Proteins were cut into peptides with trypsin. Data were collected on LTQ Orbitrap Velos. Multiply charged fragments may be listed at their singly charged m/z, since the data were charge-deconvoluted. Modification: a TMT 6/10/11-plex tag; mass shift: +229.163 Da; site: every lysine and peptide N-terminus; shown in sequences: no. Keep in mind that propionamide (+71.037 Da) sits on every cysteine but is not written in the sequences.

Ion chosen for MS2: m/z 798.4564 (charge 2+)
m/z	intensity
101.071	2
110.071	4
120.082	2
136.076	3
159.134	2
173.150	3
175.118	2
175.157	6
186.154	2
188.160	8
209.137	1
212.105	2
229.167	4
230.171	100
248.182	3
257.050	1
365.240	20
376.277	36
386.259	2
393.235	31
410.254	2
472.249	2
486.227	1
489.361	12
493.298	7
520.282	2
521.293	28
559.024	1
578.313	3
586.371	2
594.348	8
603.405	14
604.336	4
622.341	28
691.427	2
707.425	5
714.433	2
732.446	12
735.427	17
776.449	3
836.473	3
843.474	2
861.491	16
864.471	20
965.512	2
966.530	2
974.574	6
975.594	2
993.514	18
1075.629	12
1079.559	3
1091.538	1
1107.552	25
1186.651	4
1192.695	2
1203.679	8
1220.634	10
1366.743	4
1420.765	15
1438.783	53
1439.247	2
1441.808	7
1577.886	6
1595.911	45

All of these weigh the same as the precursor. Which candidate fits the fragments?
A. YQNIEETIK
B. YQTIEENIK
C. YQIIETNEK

Answer: B
Matched b and y fragment ions: 8 for A, 16 for B and 6 for C.

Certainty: 99%
Matched peaks: 230.171 (whole tag); 1595.911 (parent); 376.277 (y1); 393.235 (b1); 622.341 (b3); 521.293 (b2); 1107.552 (b7); 365.240 (a1); 864.471 (b5); 993.514 (b6); 735.427 (b4); 861.491 (y5); 603.405 (y3); 1075.629 (y7); 732.446 (y4); 489.361 (y2); 1220.634 (b8); 1203.679 (y8); 594.348 (a3); 493.298 (a2); 974.574 (y6); 1186.651 (y8-NH3); 604.336 (b3-H2O); 1079.559 (a7); 836.473 (a5); 136.076 (imm Y); 101.071 (imm Q); 843.474 (y5-H2O); 965.512 (a6); 714.433 (y4-H2O)